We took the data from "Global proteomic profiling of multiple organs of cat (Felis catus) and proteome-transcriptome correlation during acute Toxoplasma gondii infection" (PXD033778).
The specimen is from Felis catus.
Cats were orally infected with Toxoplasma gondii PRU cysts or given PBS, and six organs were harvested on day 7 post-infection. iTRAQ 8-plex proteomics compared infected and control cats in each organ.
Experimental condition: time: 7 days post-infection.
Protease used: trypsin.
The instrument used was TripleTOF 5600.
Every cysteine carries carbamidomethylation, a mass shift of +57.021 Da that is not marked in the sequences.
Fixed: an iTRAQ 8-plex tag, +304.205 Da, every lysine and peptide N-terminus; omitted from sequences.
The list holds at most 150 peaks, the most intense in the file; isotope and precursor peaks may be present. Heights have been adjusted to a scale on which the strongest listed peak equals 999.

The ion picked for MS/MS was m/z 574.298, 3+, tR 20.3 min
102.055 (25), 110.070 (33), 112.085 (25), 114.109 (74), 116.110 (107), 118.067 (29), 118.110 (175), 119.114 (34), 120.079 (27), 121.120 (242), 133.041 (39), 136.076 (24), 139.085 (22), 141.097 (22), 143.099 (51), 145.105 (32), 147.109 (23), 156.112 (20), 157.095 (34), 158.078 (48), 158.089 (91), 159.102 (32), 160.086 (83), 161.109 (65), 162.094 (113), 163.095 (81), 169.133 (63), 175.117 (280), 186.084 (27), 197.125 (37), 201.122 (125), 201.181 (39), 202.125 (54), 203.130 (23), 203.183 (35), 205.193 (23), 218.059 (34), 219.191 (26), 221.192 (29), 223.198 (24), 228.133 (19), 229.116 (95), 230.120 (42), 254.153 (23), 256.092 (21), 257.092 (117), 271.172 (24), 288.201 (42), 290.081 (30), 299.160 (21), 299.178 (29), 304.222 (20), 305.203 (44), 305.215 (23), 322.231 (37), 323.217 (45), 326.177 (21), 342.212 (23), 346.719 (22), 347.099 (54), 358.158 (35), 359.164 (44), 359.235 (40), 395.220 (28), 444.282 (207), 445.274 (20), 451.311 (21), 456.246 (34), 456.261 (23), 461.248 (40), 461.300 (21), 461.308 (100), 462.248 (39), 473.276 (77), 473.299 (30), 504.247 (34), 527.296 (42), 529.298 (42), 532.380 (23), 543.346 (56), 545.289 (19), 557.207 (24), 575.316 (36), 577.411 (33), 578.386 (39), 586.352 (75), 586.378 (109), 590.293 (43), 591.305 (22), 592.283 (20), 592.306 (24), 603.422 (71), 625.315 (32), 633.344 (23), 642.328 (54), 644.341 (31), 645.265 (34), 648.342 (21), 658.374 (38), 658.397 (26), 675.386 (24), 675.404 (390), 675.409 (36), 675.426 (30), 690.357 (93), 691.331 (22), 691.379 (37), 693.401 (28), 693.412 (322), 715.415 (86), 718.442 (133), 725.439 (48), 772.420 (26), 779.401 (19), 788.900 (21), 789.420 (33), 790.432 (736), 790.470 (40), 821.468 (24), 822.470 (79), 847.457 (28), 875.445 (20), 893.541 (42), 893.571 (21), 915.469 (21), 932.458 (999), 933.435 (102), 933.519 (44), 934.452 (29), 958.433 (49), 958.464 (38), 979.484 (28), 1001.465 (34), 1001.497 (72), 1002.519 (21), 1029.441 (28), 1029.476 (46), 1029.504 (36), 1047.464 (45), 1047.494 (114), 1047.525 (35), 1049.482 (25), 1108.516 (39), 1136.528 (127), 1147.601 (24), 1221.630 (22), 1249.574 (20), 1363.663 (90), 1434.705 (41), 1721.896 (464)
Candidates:
  RVDNGCELNAIR, 90%
Formula: C63[13C]7H121N24[15N]O23S | Monoisotopic mass: 1719.8993 Da | Intensity explained: 30% | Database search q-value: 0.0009 | Organism: Felis catus | Observed mass: 1719.872 Da | Order taken from the database: V2-D3
Fragment assignments: {"102.055": "E immonium", "112.085": "R-NH3 immonium", "114.109": "tag reporter", "116.110": "tag reporter", "118.110": "tag reporter", "119.114": "tag reporter", "121.120": "tag reporter", "133.041": "C(cam) immonium", "158.089": "y1-NH3", "175.117": "y1", "271.172": "y2-NH3", "288.201": "y2", "342.212": "y3-NH3", "347.099": "int(GCE)", "359.235": "y3", "395.220": "b4++", "456.261": "y4-NH3", "461.308": "b1", "473.276": "y4", "532.380": "a2", "543.346": "b2-NH3", "586.378": "y5", "658.374": "b3-NH3", "675.409": "b3", "715.415": "y6", "772.420": "b4-NH3", "875.445": "y7", "932.458": "y8", "1029.476": "y9-NH3"}